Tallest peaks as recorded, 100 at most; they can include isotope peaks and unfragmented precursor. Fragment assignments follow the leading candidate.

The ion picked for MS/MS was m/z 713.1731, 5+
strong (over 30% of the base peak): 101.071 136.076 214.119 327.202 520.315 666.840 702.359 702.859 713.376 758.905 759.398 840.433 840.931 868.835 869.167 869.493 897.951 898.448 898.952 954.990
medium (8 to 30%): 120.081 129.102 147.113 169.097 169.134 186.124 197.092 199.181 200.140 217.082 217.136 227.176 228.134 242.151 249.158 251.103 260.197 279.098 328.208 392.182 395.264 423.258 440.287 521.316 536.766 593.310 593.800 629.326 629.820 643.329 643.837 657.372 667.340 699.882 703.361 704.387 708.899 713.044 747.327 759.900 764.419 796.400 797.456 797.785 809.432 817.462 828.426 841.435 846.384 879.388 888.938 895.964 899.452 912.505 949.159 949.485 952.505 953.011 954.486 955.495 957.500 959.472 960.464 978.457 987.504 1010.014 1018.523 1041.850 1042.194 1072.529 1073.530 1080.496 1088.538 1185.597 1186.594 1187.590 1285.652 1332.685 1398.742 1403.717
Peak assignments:
m/z 147.113: y1 +K
m/z 260.197: y2 +I
m/z 423.258: y3 +Y
m/z 520.315: y4 +P
m/z 657.372: y5 +H
m/z 957.500: y7 +HY
m/z 1072.529: y8 +D
m/z 536.766: y8 2+
m/z 1185.597: y9 +I
m/z 593.310: y9 2+
m/z 1332.685: y10 +F
m/z 666.840: y10 2+
m/z 1403.717: y11 +A
m/z 702.359: y11 2+
m/z 758.905: y12 2+ +I
m/z 840.433: y13 2+ +Y
m/z 897.951: y14 2+ +D
m/z 954.486: y15 2+ +L
m/z 1018.523: y16 2+ +Q
m/z 214.119: b2 +VN
m/z 327.202: b3 +I
m/z 440.287: b4 +L
m/z 1186.594: b10
m/z 593.800: b10 2+
m/z 1285.652: b11 +V
m/z 643.329: b11 2+
m/z 1398.742: b12 +L
m/z 699.882: b12 2+
m/z 129.102: y1-H2O
m/z 888.938: y14-H2O 2+
m/z 1010.014: y16-NH3 2+
m/z 197.092: b2-NH3
m/z 186.124: a2
m/z 199.181: int. IL-CO
m/z 200.140: int. NI-CO
m/z 227.176: int. IL
m/z 228.134: int. NI
m/z 242.151: int. LQ
m/z 251.103: int. YD-CO
m/z 279.098: int. YD
m/z 392.182: int. LYD
m/z 101.071: immonium Q
m/z 120.081: immonium F
m/z 136.076: immonium Y
m/z 328.208: b3 13C
m/z 521.316: y4 13C
m/z 643.837: b11 2+ 13C
m/z 667.340: y10 2+ 13C
m/z 702.859: y11 2+ 13C
m/z 703.361: y11 2+ 13C2
m/z 840.931: y13 2+ 13C
m/z 841.435: y13 2+ 13C2
m/z 898.448: y14 2+ 13C
m/z 898.952: y14 2+ 13C2
m/z 899.452: y14 2+ 13C3
m/z 954.990: y15 2+ 13C
m/z 955.495: y15 2+ 13C2
m/z 1073.530: y8 13C
m/z 1187.590: b10 13C
Proposed sequence: VNILYDPSHFVLQQLDYIAFIDHYHPYIK (very high)
Modified residues: none; Calculated mass: 3560.8133 Da; Error: +4.4 ppm; Bond coverage: 21 of 28; Residues whose order the peaks leave open: V1-N2, Y5-F10, H23-Y24
Likely co-fragmented peptide: TKSNDEFGVETILDKLLES, charge 3, m/z 713.37; its peaks: y6 704.387, y7 817.462, b8 879.388, b9 978.457

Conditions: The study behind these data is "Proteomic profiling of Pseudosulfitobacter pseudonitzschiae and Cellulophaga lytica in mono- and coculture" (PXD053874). Species in the dataset: Cellulophaga lytica and Pseudosulfitobacter pseudonitzschiae. Conditions of this sample: material: cells from agar colonies; medium: RMAR agar (1.2% agar). Proteolytic enzyme: trypsin. Note that the data were acquired on Orbitrap Exploris 480 with HCD fragmentation.